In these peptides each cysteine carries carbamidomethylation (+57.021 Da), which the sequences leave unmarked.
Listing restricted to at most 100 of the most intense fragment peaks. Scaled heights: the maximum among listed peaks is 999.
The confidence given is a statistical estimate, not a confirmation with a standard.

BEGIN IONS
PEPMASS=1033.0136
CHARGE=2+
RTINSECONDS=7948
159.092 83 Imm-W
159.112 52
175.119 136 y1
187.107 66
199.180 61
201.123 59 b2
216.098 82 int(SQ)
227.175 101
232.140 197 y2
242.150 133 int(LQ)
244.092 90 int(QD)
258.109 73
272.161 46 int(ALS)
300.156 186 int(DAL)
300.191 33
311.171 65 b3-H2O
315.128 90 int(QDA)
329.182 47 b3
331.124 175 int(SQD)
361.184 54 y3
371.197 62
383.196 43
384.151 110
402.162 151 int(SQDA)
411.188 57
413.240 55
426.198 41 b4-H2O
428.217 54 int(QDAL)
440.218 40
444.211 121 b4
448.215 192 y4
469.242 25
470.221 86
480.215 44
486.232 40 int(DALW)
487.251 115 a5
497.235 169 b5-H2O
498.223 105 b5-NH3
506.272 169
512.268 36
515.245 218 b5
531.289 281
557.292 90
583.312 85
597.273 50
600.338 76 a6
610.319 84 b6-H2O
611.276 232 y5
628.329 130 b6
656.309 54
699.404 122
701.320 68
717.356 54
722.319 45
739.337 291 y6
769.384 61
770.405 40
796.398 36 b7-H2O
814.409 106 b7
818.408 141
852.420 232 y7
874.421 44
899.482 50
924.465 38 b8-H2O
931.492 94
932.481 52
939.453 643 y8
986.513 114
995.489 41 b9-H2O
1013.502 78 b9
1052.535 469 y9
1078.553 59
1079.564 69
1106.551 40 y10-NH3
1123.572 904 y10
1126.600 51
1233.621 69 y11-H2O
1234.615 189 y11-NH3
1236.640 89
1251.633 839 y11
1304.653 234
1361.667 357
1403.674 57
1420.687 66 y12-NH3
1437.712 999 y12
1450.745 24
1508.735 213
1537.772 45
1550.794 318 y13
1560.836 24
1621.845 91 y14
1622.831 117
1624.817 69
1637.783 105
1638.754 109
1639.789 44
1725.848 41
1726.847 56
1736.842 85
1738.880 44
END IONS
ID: LSQDALWQALSLQYSEGR
Assignment confidence: very likely
Monoisotopic mass: 2064.0276 Da | Bond coverage: 16 of 17 | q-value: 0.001 | Taxon: Bdellovibrio bacteriovorus | Neutral mass: 2064.013 Da | Order taken from the database: L1-S2

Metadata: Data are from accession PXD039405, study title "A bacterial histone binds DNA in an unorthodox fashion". Digestion enzyme: trypsin. Precursor fragmentation: HCD.